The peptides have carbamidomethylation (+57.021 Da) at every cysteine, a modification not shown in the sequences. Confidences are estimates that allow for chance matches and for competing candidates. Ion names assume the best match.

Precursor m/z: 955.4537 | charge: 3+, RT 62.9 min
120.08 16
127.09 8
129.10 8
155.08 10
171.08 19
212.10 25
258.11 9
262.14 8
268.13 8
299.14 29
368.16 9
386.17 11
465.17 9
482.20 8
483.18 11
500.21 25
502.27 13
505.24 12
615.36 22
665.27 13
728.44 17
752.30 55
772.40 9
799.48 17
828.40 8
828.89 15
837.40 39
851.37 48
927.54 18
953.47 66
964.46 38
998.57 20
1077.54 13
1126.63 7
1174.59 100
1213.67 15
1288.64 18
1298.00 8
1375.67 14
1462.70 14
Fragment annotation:
mz,ion
502.27,y4
615.36,y5 +L
728.44,y6 +I
799.48,y7 +A
927.54,y8 +Q
998.57,y9 +A
1126.63,y10 +Q
1213.67,y11 +S
120.08,imm F
Candidates, best first: {"FGGGGDAGSKGPM[+15.9949]VSAQ[+0.9840]ESQAQAILQQAR via the M+1 peak": "very likely"}
Mods: oxidation on M13 and deamidation on Q17 | Molecular formula: C118H191N37O44S | Protein match: Collagen alpha-1(V) chain (Col5a1, O88207) | Residues: 526-554 | Organism: Mus musculus | Observed mass: 2863.339 Da (M+1 peak) | Residues the ladder does not order: F1-E18, Q26-R29

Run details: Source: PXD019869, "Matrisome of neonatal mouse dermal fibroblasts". The sample under study is from Mus musculus. The study compares the protein composition of extracellular matrices deposited in vitro by neonatal mouse dermal fibroblasts from wild-type, Spag17 heterozygous and Spag17 knockout mice. Cell-derived matrices were decellularized and analysed by label-free LC-MS/MS proteomics. Experimental condition: material: extracellular matrix deposited by neonatal dermal fibroblasts; genotype: wild type; extract: decellularized matrix, urea solubilized, deglycosylated, Lys-C/trypsin digest. Digest: trypsin. These spectra were measured on LTQ Orbitrap Velos.